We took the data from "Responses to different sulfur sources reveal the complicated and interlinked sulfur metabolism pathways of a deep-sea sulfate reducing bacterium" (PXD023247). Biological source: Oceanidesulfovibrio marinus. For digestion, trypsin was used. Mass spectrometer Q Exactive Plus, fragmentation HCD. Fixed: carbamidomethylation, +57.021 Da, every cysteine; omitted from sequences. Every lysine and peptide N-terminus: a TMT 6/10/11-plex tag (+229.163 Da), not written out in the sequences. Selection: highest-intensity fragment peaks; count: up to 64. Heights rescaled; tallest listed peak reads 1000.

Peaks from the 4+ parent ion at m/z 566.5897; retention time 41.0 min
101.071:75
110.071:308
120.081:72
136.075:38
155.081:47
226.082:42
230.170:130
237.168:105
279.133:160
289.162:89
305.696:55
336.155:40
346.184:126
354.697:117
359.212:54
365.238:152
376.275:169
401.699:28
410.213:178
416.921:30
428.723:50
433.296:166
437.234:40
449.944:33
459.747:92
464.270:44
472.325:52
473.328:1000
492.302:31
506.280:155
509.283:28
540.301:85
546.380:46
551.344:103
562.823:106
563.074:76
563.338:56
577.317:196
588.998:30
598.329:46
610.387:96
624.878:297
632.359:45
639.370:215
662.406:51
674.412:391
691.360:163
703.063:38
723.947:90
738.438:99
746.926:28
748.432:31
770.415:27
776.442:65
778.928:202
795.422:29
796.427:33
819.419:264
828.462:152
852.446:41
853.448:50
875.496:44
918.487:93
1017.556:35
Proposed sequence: YIGVNPVIVHGGGPQIGK, 90%
Modifications: only the fixed ones | Monoisotopic mass: 2262.3254 Da | Matched intensity: 18% | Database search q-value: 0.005 | Source protein: Acetylglutamate kinase (argB, A0A6P1ZMI7) | Organism: Oceanidesulfovibrio marinus | Measured neutral mass: 2262.330 Da | Residues the ladder does not order: Y1-G3, P6-G13, P14-Q15
Ions assigned: y1 at 376.275, y2 at 433.296, y3 at 546.380, b3 at 563.338, b4 at 662.406, b5 at 776.442, b13++ at 746.926, a1 at 365.238, imm(Q) at 101.071, imm(H) at 110.071, imm(Y) at 136.075, whole tag at 230.170